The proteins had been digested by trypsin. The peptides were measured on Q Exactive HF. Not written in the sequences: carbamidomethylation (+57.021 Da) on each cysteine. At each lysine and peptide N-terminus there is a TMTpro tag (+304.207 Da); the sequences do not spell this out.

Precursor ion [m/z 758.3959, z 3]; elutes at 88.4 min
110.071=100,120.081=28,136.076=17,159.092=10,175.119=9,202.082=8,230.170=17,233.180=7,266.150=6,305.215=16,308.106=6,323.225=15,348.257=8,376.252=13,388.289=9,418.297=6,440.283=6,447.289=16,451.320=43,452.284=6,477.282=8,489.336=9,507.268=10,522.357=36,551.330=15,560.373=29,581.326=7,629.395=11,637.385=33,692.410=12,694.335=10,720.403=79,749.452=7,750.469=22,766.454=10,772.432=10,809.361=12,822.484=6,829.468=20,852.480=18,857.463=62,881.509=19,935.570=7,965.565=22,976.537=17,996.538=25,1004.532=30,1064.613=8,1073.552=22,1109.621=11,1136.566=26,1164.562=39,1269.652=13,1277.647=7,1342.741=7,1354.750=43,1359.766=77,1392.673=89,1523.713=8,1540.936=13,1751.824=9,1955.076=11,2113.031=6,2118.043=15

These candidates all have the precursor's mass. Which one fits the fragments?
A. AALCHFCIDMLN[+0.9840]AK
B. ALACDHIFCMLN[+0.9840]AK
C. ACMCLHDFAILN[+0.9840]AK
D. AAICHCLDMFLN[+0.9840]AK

AALCHFCIDMLN[+0.9840]AK, labeled A. Looking at matched b and y ions, we get 19 for A, 12 for B, 7 for C and 11 for D.

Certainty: almost certain
Assigned peaks:
m/z 110.071: imm. H
m/z 120.081: imm. F
m/z 305.215: whole tag
m/z 308.106: internal FC
m/z 348.257: a1
m/z 376.252: b1
m/z 447.289: b2
m/z 451.320: y1
m/z 522.357: y2
m/z 560.373: b3
m/z 637.385: y3
m/z 692.410: a4
m/z 720.403: b4
m/z 750.469: y4
m/z 829.468: a5
m/z 857.463: b5
m/z 881.509: y5
m/z 976.537: a6
m/z 996.538: y6
m/z 1004.532: b6
m/z 1109.621: y7
m/z 1136.566: a7
m/z 1164.562: b7
m/z 1269.652: y8
m/z 1277.647: b8
m/z 1392.673: b9
m/z 1523.713: b10
m/z 1751.824: b12